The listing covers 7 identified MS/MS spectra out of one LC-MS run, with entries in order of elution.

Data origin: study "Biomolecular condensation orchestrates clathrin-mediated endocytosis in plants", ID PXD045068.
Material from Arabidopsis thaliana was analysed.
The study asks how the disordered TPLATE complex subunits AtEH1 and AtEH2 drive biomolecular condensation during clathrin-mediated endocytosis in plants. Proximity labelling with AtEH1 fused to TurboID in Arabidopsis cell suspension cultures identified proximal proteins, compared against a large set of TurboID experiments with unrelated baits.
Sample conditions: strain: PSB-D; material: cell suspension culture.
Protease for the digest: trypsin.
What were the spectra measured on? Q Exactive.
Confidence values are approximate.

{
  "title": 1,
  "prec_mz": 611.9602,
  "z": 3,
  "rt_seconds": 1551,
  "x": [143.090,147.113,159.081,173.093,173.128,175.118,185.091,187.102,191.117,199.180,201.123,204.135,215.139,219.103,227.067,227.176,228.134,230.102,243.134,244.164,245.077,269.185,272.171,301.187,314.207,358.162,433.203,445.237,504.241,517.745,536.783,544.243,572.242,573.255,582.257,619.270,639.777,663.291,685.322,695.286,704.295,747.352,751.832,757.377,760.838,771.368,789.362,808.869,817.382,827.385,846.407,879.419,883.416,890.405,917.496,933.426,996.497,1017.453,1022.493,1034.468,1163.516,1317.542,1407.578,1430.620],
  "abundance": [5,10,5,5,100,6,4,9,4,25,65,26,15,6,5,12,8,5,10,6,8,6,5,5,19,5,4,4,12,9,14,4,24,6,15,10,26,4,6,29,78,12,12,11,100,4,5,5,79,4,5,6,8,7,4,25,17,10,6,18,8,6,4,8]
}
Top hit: SLLLEDETGEKDANDGK
Probability correct: 99%
Calculated monoisotopic mass: 1832.8640 Da; Precursor mass error: -2.8 ppm; Observed mass: 1832.859 Da
Assigned peaks: y1+ at 147.113, a2+ at 173.128, internal-LL-CO at 199.180, b2+ at 201.123, y2+ at 204.135, internal-LE-CO at 215.139, internal-ED-H2O at 227.067, internal-LL at 227.176, internal-LE at 243.134, internal-ED at 245.077, b3+ at 314.207, internal-LED at 358.162, y4+ at 433.203, y5+ at 504.241, y10++ at 517.745, y11-H2O++ at 573.255, y11++ at 582.257, y6+ at 619.270, y12++ at 639.777, y13-H2O++ at 695.286, y13++ at 704.295, y7+ at 747.352, y14-H2O++ at 751.832, y14++ at 760.838, y15-NH3++ at 808.869, y15++ at 817.382, y9+ at 933.426, y10-NH3+ at 1017.453, y10+ at 1034.468, y11+ at 1163.516, y13+ at 1407.578

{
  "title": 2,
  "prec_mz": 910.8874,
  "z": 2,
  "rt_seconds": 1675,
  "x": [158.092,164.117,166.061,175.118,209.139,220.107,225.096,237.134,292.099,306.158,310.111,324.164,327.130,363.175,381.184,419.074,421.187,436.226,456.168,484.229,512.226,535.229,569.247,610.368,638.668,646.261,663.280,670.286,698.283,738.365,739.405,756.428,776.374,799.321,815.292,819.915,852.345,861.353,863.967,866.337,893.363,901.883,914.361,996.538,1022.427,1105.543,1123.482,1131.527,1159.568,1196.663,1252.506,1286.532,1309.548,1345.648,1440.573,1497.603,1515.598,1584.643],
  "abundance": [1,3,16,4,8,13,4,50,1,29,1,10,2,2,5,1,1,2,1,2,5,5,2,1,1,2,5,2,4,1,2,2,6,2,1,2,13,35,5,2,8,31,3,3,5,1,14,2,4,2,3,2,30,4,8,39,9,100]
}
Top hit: VHSGMGETDMLQNDMR
Probability correct: 99%
Calculated monoisotopic mass: 1819.7651 Da; Precursor mass error: -2.7 ppm; Observed mass: 1819.760 Da
Assigned peaks: y1-NH3+ at 158.092, y1+ at 175.118, a2+ at 209.139, internal-HS at 225.096, b2+ at 237.134, y2+ at 306.158, b3+ at 324.164, b4-H2O+ at 363.175, b4+ at 381.184, y3+ at 421.187, a5+ at 484.229, b5+ at 512.226, y4+ at 535.229, b6+ at 569.247, y5-NH3+ at 646.261, y5+ at 663.280, b7+ at 698.283, y6+ at 776.374, b8+ at 799.321, y15-H2O++ at 852.345, y15++ at 861.353, p-H2O++ at 901.883, b9+ at 914.361, y8+ at 1022.427, y9+ at 1123.482, y10+ at 1252.506, b12+ at 1286.532, y11+ at 1309.548, y12+ at 1440.573, y13+ at 1497.603, b14+ at 1515.598, y14+ at 1584.643

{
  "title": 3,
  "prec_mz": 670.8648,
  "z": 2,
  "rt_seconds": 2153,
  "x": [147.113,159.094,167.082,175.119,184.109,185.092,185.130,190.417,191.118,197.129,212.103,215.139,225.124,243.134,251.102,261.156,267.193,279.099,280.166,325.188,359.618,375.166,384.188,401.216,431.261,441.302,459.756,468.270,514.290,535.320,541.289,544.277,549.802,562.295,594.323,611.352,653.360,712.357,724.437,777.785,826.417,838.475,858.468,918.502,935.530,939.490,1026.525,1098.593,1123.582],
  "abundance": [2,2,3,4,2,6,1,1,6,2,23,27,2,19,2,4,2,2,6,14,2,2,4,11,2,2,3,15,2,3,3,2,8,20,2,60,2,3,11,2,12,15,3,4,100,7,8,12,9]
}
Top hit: ELYPNLPLPER
Probability correct: 99%
Calculated monoisotopic mass: 1339.7136 Da; Precursor mass error: +1.1 ppm; Observed mass: 1339.715 Da
Assigned peaks: y1+ at 175.119, internal-PN-CO at 184.109, internal-PN at 212.103, a2+ at 215.139, b2-H2O+ at 225.124, b2+ at 243.134, internal-PNL at 325.188, internal-YPN at 375.166, y3-NH3+ at 384.188, y3+ at 401.216, y8-NH3++ at 459.756, y8++ at 468.270, y9-NH3++ at 541.289, y9++ at 549.802, y5-NH3+ at 594.323, y5+ at 611.352, y6+ at 724.437, y7+ at 838.475, y8-NH3+ at 918.502, y8+ at 935.530, y9+ at 1098.593
Apparently also in the isolation window: AFPSITYMAVNK [z=2] - y1+ at 147.113, y2+ at 261.156, y4+ at 431.261, y7+ at 826.417, y9+ at 1026.525, y10+ at 1123.582

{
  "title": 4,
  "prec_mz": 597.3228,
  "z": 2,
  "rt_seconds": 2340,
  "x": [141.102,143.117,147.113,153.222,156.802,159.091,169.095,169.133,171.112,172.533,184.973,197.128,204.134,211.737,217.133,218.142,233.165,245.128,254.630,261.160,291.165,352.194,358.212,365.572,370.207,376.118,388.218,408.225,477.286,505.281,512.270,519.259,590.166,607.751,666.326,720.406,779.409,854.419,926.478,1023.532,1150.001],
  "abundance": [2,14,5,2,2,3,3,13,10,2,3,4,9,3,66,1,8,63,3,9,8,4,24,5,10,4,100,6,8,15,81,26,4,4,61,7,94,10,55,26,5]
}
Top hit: VAPFLFMPSGK
Probability correct: 99%
Calculated monoisotopic mass: 1192.6315 Da; Precursor mass error: -0.3 ppm; Observed mass: 1192.631 Da
Assigned peaks: internal-AP-CO at 141.102, a2+ at 143.117, y1+ at 147.113, internal-AP at 169.095, b2+ at 171.112, y2+ at 204.134, internal-PF-CO at 217.133, internal-FL-CO at 233.165, internal-PF at 245.128, internal-FL at 261.160, y3+ at 291.165, internal-PFL at 358.212, y4-H2O+ at 370.207, y4+ at 388.218, internal-FLF at 408.225, internal-PFLF at 505.281, y9++ at 512.270, y5+ at 519.259, y6+ at 666.326, y7+ at 779.409, y8+ at 926.478, y9+ at 1023.532

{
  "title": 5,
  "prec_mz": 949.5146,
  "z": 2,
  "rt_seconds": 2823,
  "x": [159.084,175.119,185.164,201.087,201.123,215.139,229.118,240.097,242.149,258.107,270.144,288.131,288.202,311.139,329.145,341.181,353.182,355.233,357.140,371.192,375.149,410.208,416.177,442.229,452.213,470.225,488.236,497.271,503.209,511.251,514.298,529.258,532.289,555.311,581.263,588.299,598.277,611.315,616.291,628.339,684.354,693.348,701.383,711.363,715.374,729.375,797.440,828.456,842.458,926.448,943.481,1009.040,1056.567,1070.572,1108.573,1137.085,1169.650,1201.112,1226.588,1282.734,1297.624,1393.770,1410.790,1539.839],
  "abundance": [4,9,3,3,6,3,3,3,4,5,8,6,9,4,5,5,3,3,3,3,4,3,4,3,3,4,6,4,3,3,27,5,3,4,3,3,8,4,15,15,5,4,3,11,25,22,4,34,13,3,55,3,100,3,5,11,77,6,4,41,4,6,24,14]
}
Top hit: LSSAEQLILDLSNPELR
Probability correct: 99%
Calculated monoisotopic mass: 1897.0157 Da; Precursor mass error: -0.5 ppm; Observed mass: 1897.015 Da
Assigned peaks: y1+ at 175.119, internal-AE at 201.087, b2+ at 201.123, internal-LD at 229.118, internal-EQ-H2O at 240.097, internal-QL at 242.149, internal-EQ at 258.107, b3-H2O+ at 270.144, y2+ at 288.202, internal-AEQ at 329.145, b4-H2O+ at 341.181, internal-EQL-H2O at 353.182, internal-QLI at 355.233, internal-EQL at 371.192, internal-SSAE at 375.149, internal-SAEQ at 416.177, internal-AEQL at 442.229, b5-H2O+ at 470.225, b5+ at 488.236, y4-NH3+ at 497.271, y4+ at 514.298, a6+ at 588.299, b6-H2O+ at 598.277, y5-NH3+ at 611.315, b6+ at 616.291, y5+ at 628.339, a7+ at 701.383, b7-H2O+ at 711.363, y6+ at 715.374, b7+ at 729.375, y7+ at 828.456, b8+ at 842.458, y8-NH3+ at 926.448, y8+ at 943.481, y9+ at 1056.567, b10+ at 1070.572, y10+ at 1169.650, y11+ at 1282.734, y12-NH3+ at 1393.770, y12+ at 1410.790, y13+ at 1539.839

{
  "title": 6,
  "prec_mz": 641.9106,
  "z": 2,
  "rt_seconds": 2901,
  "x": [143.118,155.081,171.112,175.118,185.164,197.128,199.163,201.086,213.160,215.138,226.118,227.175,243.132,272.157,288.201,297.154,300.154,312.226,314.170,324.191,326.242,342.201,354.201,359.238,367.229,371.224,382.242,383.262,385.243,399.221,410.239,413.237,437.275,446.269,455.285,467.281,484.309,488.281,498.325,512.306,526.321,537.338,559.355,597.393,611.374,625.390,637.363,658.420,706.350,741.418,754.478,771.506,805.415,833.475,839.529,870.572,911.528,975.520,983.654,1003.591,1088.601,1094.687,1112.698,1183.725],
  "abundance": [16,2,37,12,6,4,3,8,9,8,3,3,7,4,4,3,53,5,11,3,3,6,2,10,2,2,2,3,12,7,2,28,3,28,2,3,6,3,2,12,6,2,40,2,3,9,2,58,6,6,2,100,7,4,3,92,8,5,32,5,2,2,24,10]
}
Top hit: VAEIVLVLSALR
Probability correct: 99%
Calculated monoisotopic mass: 1281.8020 Da; Precursor mass error: +3.6 ppm; Observed mass: 1281.807 Da
Assigned peaks: a2+ at 143.118, b2+ at 171.112, y1+ at 175.118, internal-IV-CO at 185.164, internal-AE at 201.086, internal-IV at 213.160, internal-EI-CO at 215.138, internal-EI at 243.132, a3+ at 272.157, y2+ at 288.201, b3+ at 300.154, internal-VLV at 312.226, internal-AEI at 314.170, internal-EIV-H2O at 324.191, internal-IVL at 326.242, internal-EIV at 342.201, y3+ at 359.238, internal-VLSA at 371.224, a4+ at 385.243, b4+ at 413.237, y4+ at 446.269, internal-EIVL at 455.285, a5+ at 484.309, b5+ at 512.306, y5+ at 559.355, a6+ at 597.393, b6+ at 625.390, y6+ at 658.420, y7-NH3+ at 754.478, y7+ at 771.506, y8+ at 870.572, y9+ at 983.654, y10-H2O+ at 1094.687, y10+ at 1112.698, y11+ at 1183.725

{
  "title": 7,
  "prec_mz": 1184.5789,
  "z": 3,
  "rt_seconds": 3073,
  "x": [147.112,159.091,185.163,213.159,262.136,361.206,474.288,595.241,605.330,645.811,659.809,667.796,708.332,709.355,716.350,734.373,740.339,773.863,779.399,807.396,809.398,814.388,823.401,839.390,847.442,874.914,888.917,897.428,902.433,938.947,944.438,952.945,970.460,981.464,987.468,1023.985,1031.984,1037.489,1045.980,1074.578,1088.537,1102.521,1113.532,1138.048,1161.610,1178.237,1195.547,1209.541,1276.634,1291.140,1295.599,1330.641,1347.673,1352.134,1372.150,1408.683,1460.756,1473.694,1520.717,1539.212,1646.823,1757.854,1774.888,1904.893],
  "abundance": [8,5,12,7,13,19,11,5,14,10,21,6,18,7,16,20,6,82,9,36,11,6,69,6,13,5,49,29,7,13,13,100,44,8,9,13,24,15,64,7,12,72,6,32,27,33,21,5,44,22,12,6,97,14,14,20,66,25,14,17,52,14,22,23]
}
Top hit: LVGADDHVYPNHLDVMQWLADSNLLEMIVDK at M+1
Probability correct: 90%
Calculated monoisotopic mass: 3549.7272 Da; Observed mass: 3550.715 Da (M+1 peak)
Assigned peaks: y1+ at 147.112, imm. W at 159.091, a2+ at 185.163, b2+ at 213.159, y2+ at 262.136, y3+ at 361.206, y4+ at 474.288, y5+ at 605.330, b12++ at 659.809, b7+ at 708.332, b13++ at 716.350, y6+ at 734.373, b14++ at 773.863, a8+ at 779.399, b8+ at 807.396, b15-H2O++ at 814.388, b15++ at 823.401, y7+ at 847.442, b16++ at 888.917, b17-NH3++ at 944.438, b17++ at 952.945, b9+ at 970.460, b18-NH3++ at 1037.489, b18++ at 1045.980, y9+ at 1074.578, b19++ at 1102.521, y29+++ at 1113.532, b20++ at 1138.048, y10+ at 1161.610, p-H2O+++ at 1178.237, b21++ at 1195.547, y11+ at 1276.634, y22++ at 1291.140, y12-NH3+ at 1330.641, y12+ at 1347.673, y13+ at 1460.756, b26++ at 1473.694, b27++ at 1539.212, y14+ at 1646.823, y15-NH3+ at 1757.854, y15+ at 1774.888, b17+ at 1904.893